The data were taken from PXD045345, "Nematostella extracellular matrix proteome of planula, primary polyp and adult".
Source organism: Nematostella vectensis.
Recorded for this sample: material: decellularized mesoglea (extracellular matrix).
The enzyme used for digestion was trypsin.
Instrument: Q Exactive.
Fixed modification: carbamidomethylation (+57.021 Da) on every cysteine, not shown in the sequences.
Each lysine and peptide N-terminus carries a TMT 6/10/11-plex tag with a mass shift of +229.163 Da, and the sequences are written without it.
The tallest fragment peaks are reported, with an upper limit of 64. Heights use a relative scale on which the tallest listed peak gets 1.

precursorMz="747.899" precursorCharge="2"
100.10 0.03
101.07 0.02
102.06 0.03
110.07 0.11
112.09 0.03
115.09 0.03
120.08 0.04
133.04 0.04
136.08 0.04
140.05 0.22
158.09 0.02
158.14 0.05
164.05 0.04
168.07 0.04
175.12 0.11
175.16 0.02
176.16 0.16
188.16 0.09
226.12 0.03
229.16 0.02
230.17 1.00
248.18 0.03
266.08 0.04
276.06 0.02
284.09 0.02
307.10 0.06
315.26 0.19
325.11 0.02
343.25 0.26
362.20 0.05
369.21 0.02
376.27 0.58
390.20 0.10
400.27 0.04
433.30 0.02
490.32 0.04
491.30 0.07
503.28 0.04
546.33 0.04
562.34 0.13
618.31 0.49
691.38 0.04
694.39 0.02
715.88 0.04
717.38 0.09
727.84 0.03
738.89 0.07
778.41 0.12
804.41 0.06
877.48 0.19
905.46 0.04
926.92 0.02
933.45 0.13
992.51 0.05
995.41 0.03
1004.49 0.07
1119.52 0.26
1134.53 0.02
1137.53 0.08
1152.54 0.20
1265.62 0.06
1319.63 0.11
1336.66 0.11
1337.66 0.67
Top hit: ICDVSEADK [secure, 99%]
Formula: C57[13C]8H109N13[15N]2O22S; Calculated monoisotopic mass: 1493.7801 Da; Share of listed intensity explained: 61%; Bond coverage: 8 of 8; Taxon: Nematostella vectensis; Stretches of unproven order: none
Peak annotations: 376.27 y1 +K, 491.30 y2 +D, 562.34 y3 +A, 691.38 y4 +E, 778.41 y5 +S, 877.48 y6 +V, 992.51 y7 +D, 1152.54 y8 +C, 343.25 b1 +I, 503.28 b2 +C, 618.31 b3 +D, 717.38 b4 +V, 804.41 b5 +S, 933.45 b6 +E, 1004.49 b7 +A, 1119.52 b8 +D, 1134.53 y8-18, 315.26 a1, 905.46 a6, 738.89 parent-18^2+, 276.06 int. CD, 102.06 Imm-E, 133.04 Imm-C(cam), 230.17 cleaved tag